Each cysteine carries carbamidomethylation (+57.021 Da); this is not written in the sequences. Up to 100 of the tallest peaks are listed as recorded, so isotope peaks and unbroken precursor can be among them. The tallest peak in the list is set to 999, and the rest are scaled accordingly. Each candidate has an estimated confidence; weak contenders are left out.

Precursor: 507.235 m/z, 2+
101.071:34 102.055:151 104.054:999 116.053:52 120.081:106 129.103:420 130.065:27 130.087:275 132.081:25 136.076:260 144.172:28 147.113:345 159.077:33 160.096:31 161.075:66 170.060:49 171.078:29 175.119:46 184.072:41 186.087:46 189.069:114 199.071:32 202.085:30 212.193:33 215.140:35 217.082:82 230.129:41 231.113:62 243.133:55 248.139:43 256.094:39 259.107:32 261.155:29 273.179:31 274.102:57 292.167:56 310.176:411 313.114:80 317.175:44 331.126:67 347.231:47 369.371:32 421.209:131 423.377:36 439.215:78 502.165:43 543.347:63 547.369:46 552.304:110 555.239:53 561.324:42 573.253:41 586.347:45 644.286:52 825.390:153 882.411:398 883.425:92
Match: MGGSELEYK (confidence 0.99)
Formula: C43H68N10O16S; Theoretical neutral mass: 1012.4535 Da; Explained intensity: 73%; Bonds covered: 6 of 8; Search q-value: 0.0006; From protein: Pyruvate, phosphate dikinase (TPE_0041, S6A7R4); Protein positions: 735-743; Order taken from the database: G3-E5
Ions assigned: 102.055 [imm E], 104.054 [imm M], 129.103 [y1-18], 130.087 [y1-17], 136.076 [imm Y], 147.113 [y1], 161.075 [a2], 189.069 [b2], 199.071 [internal SE-18], 215.140 [internal EL-28], 217.082 [internal SE], 243.133 [internal EL], 256.094 [internal GSE-18], 274.102 [internal GSE], 292.167 [y2-18], 310.176 [y2], 331.126 [internal GGSE], 421.209 [y3-18], 439.215 [y3], 552.304 [y4], 825.390 [y7], 882.411 [y8]

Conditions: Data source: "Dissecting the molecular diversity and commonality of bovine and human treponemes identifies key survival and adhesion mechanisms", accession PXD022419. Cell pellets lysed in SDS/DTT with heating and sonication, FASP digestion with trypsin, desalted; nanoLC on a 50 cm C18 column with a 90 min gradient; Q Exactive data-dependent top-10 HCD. Proteins were digested with trypsin. Spectrometer: Q Exactive.